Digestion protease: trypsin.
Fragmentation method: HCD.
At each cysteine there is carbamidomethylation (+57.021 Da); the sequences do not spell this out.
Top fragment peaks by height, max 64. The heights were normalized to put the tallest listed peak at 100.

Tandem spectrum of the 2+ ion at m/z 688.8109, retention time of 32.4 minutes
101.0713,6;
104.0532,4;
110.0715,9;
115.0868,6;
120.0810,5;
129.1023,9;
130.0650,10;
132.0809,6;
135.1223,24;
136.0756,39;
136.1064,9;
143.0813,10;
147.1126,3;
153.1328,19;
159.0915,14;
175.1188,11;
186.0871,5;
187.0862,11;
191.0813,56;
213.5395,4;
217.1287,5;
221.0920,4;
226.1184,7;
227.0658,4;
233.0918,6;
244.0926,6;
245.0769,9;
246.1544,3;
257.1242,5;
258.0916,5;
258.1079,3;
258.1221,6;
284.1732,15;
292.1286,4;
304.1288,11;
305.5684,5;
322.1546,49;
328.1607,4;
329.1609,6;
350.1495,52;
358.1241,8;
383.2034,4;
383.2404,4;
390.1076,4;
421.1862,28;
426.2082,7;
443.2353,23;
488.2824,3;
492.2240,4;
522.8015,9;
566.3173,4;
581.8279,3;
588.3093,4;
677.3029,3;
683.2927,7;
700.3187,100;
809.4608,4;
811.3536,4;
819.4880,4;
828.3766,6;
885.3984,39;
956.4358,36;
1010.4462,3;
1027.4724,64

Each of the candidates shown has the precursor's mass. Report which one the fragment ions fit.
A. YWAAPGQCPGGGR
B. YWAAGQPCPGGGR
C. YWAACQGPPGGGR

Final answer: B, YWAAGQPCPGGGR.

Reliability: 99%
Fragment matches:
- 175.1188: y1+
- 443.2353: y5+
- 700.3187: y7+
- 828.3766: y8+
- 885.3984: y9+
- 956.4358: y10+
- 1027.4724: y11+
- 350.1495: b2+
- 421.1862: b3+
- 492.2240: b4+
- 677.3029: b6+
- 426.2082: y5-NH3+
- 683.2927: y7-NH3+
- 811.3536: y8-NH3+
- 1010.4462: y11-NH3+
- 322.1546: a2+
- 115.0868: int. AA-CO
- 143.0813: int. AA
- 186.0871: int. GQ
- 226.1184: int. QP
- 257.1242: int. AGQ
- 258.0916: int. PC
- 258.1221: int. WA
- 328.1607: int. AAGQ
- 329.1609: int. WAA
- 101.0713: Q immonium
- 136.0756: Y immonium
- 159.0915: W immonium